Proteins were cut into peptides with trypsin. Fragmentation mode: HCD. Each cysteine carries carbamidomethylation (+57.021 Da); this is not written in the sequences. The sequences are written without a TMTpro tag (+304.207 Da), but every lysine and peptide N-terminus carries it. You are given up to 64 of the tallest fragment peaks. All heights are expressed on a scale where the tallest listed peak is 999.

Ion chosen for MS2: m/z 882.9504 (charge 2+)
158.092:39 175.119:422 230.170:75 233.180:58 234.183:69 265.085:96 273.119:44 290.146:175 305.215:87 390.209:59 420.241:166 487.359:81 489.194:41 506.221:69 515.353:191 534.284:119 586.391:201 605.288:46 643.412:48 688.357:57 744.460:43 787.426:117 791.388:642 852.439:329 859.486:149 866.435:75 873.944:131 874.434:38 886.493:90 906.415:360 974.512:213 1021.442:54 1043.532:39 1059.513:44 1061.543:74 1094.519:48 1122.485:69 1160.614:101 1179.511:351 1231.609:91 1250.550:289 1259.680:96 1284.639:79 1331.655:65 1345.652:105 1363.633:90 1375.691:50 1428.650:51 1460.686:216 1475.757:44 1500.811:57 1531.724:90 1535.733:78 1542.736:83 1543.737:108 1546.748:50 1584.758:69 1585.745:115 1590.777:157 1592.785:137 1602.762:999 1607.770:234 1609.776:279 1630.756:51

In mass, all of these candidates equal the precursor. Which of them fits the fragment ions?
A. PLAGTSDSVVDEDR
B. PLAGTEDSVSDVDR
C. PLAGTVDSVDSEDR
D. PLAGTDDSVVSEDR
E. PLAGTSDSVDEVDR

Option: D; peptide: PLAGTDDSVVSEDR. Compare the matched b and y ions: 13 for A, 13 for B, 15 for C, 22 for D and 13 for E.

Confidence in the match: 0.99
Assignments:
| m/z | ion |
|---|---|
| 791.39 | y7 |
| 175.12 | y1 |
| 906.42 | y8 |
| 1179.51 | y11 |
| 1250.55 | y12 |
| 974.51 | b7 |
| 586.39 | b3 |
| 515.35 | b2 |
| 290.15 | y2 |
| 1590.78 | b13 |
| 859.49 | b6 |
| 873.94 | parent-H2O++ |
| 1160.61 | b9 |
| 1259.68 | b10 |
| 1363.63 | y13 |
| 305.22 | whole tag |
| 487.36 | a2 |
| 1061.54 | b8 |
| 506.22 | y4 |
| 1122.49 | y10 |
| 1021.44 | y9 |
| 643.41 | b4 |
| 605.29 | y5 |
| 1475.76 | b12 |
| 273.12 | y2-NH3 |
| 744.46 | b5 |
| 489.19 | y4-NH3 |
| 158.09 | y1-NH3 |
| 1043.53 | b8-H2O |
| 874.43 | parent-NH3++ |